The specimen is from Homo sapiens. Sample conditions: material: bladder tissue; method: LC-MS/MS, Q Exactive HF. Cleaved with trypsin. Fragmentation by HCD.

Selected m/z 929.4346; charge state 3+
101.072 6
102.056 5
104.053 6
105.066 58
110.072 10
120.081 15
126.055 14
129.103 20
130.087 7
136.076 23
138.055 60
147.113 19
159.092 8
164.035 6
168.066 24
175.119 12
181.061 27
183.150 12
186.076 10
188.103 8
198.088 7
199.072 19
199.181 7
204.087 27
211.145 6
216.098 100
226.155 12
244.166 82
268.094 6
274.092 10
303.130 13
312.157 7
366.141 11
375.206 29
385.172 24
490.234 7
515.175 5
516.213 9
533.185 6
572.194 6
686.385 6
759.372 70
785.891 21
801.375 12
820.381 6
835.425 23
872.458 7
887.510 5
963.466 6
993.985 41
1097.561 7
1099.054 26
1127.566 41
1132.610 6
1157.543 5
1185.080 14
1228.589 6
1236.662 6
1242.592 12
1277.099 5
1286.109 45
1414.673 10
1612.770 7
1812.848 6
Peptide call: SQSDDGPIMWVRPGEQMIPTADMPK - near certain
PTMs: none
Error: -1.9 ppm
Explained intensity: 64%
Backbone bonds with an ion: 15 of 24
Source protein: Lysine-specific demethylase 9 (RSBN1, Q5VWQ0)
Protein's organism: Homo sapiens
Neutral mass: 2785.282 Da
Order not fixed by the main ion series: S1-Q2, P7-I8, M9-W10, P13-M17, P19-A21
Explained peaks: 101.072 -> imm. Q; 102.056 -> imm. E; 104.053 -> imm. M; 129.103 -> y1-H2O; 130.087 -> y1-NH3; 147.113 -> y1; 159.092 -> imm. W; 183.150 -> int(PI-CO); 198.088 -> b2-H2O; 199.072 -> b2-NH3; 211.145 -> int(PI); 216.098 -> b2; 226.155 -> y2-H2O; 244.166 -> y2; 303.130 -> b3; 375.206 -> y3; 385.172 -> int(PTAD); 490.234 -> y4; 515.175 -> b5-H2O; 516.213 -> int(PTADM); 533.185 -> b5; 572.194 -> b6-H2O; 759.372 -> y7; 785.891 -> y14++; 835.425 -> y15++; 872.458 -> y8; 993.985 -> y17++; 1099.054 -> y19++; 1127.566 -> y20++; 1185.080 -> y21++; 1242.592 -> y22++; 1277.099 -> y23-H2O++; 1286.109 -> y23++; 1414.673 -> y13